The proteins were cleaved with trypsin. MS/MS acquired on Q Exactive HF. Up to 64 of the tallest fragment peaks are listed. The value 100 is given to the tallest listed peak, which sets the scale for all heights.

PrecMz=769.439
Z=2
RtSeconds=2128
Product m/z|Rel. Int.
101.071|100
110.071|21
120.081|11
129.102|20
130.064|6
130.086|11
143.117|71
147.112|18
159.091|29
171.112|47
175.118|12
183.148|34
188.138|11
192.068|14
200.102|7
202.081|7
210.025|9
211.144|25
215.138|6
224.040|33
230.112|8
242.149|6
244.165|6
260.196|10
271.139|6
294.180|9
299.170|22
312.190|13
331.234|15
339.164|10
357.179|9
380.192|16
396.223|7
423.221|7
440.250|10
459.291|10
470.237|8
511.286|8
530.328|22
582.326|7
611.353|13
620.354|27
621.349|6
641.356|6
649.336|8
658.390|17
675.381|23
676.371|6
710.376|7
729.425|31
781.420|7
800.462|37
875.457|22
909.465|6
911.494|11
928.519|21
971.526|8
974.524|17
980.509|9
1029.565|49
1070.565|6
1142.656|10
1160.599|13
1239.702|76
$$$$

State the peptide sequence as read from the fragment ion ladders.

The precursor has m/z 769.439 and charge 2+, which gives a neutral mass of 1536.863 Da.

y ladder as read from the C-terminus, with water plus a proton (19.018) as the base:
y1 147.112: +128.094 = K
y2 260.196: +113.084 = L/I
y3 331.234: +71.038 = A
y4 459.291: +128.057 = Q
y5 530.328: +71.037 = A
y6 658.390: +128.062 = Q
y7 729.425: +71.035 = A
y8 800.462: +71.037 = A
y9 928.519: +128.057 = Q
y10 1029.565: +101.046 = T
y11 1142.656: +113.091 = L/I
y12 1239.702: +97.046 = P
MH+ exceeds the last y ion by 298.17, corresponding to a gap that this step does not resolve

b series, N-terminal residue first, counted from a proton (1.007):
b2 171.112: +170.105 = tentatively A + V, or G + L/I, order unknown
b3 299.170: +128.058 = Q
b4 396.223: +97.053 = P

What the steps support is (170.105 Da)QPLTQAAQAQALK; they leave the rest open. L = Leu or Ile.

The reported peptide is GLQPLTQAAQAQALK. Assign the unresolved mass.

Gap 170.105 -> GL (170.106)
Peptide mass: 1536.862 Da (calculated).

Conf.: 99%
What each peak is: Imm-Q at 101.07; y1-18 at 129.10; y1-17 at 130.09; a2 at 143.12; y1 at 147.11; b2 at 171.11; internal-PL-28 at 183.15; internal-QA at 200.10; internal-PL at 211.14; internal-LT at 215.14; internal-TQ at 230.11; internal-LQ at 242.15; y2 at 260.20; internal-QAA at 271.14; internal-PLT-18 at 294.18; b3 at 299.17; internal-PLT at 312.19; y3 at 331.23; b4 at 396.22; internal-QPLT at 440.25; y4 at 459.29; internal-PLTQA at 511.29; y5 at 530.33; internal-PLTQAA at 582.33; y12-18^2+ at 611.35; y12^2+ at 620.35; y6-17 at 641.36; y6 at 658.39; y13-18^2+ at 675.38; y7 at 729.43; y8 at 800.46; y9-17 at 911.49; y9 at 928.52; y10 at 1029.57; y11 at 1142.66; y12 at 1239.70